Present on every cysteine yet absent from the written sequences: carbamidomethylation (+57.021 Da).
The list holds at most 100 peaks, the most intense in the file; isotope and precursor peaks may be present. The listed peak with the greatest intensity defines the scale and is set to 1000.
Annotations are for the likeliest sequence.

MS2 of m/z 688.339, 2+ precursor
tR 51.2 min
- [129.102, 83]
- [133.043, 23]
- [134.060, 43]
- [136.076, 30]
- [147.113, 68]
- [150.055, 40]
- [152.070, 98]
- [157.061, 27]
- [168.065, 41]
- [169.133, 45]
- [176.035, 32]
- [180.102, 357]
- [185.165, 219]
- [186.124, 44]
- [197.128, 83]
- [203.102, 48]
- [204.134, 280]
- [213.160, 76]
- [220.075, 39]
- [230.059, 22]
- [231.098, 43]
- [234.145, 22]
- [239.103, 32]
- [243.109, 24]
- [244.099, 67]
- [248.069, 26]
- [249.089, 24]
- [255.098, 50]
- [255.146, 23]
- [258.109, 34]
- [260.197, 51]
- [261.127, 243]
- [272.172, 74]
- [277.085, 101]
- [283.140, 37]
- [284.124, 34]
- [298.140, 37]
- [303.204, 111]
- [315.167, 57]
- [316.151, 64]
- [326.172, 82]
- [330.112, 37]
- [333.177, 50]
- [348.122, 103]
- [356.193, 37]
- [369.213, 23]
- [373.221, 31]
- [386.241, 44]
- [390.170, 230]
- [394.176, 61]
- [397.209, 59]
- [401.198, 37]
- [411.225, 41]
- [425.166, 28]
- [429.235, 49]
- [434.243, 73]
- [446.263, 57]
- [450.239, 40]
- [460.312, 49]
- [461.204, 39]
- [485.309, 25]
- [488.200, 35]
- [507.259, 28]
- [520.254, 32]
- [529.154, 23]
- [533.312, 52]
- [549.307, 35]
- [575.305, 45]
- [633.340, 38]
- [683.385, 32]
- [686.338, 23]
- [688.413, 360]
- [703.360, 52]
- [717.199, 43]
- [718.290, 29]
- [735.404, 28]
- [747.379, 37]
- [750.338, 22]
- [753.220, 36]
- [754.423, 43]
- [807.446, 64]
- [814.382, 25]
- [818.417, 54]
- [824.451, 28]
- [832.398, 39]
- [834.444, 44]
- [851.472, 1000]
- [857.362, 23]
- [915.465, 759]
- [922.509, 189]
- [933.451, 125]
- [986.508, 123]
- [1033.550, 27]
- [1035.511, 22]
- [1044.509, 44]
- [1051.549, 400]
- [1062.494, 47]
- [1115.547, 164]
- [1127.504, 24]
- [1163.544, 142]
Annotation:
y2	272.172
y3	373.221
y4	520.254
y5	633.340
y6	747.379
y7	818.417
y8	915.465
y9	986.508
y10	1115.547
b2	261.127
b3	390.170
b4	461.204
y2-NH3	255.146
y3-NH3	356.193
y6-CH4SO	683.385
y7-CH4SO	754.423
y7-NH3^2	401.198
y8-CH4SO	851.472
y9-CH4SO	922.509
y10-CH4SO	1051.549
b2-CH4SO	197.128
b3-CH4SO	326.172
b4-CH4SO	397.209
int PAN	283.140
int EAP	298.140
int M(+15.99)EA-H2O	330.112
int M(+15.99)EA	348.122
Suggested sequence: LM(+15.99)EAPANIM(+15.99)TPR [confident, 99%]
Formula: C57H98N16O19S2
Matched intensity: 48%
Cleavages seen: 9 of 11
From protein: Cytosol aminopeptidase (g.25466, A0A1B6F785)
Order not shown by the fragments: L1-M2, P11-R12

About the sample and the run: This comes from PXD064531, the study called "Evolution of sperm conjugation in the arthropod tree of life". Sample conditions: organism: Cuerna striata; material: spermatostyles (pooled from several males); extract: SDS-PAGE gel slice, in-gel tryptic digest; fraction: gel slice 3. Proteolytic enzyme: trypsin. The mass spectrometer was Orbitrap Fusion Lumos.